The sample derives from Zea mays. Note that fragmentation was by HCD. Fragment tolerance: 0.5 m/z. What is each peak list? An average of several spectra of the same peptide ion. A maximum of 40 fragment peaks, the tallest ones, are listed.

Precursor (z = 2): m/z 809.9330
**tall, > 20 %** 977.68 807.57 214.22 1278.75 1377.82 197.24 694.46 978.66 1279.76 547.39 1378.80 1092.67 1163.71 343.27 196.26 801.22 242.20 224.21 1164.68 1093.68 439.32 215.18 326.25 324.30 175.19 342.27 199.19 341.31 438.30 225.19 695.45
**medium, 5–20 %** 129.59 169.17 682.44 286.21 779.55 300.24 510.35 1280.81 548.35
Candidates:
1) QLVDADGILFGFPAR: 0.99
Modified residues: none; Calculated mass: 1617.8515 Da; Matched intensity: 80%; Backbone bonds with an ion: 10 of 14; Order not shown by the fragments: Q1-L2, G7-I8, G11-F12, P13-A14
Fragment ions: 175.19: y(1) | 343.27: y(3) | 547.39: y(5) | 694.46: y(6) | 807.57: y(7) | 977.68: y(9) | 1092.67: y(10) | 1163.71: y(11) | 1278.75: y(12) | 1377.82: y(13) | 242.20: b(2) | 341.31: b(3) | 326.25: y(3)-NH3 | 224.21: b(2)-H2O | 324.30: b(3)-NH3 | 438.30: b(4)-H2O | 439.32: b(4)-NH3 | 510.35: b(5)-NH3 | 682.44: b(7)-NH3 | 214.22: a(2) | 801.22: precursor-H2O²⁺ | 548.35: y(5) M+1 | 695.45: y(6) M+1 | 978.66: y(9) M+1 | 1093.68: y(10) M+1 | 1164.68: y(11) M+1 | 1279.76: y(12) M+1 | 1378.80: y(13) M+1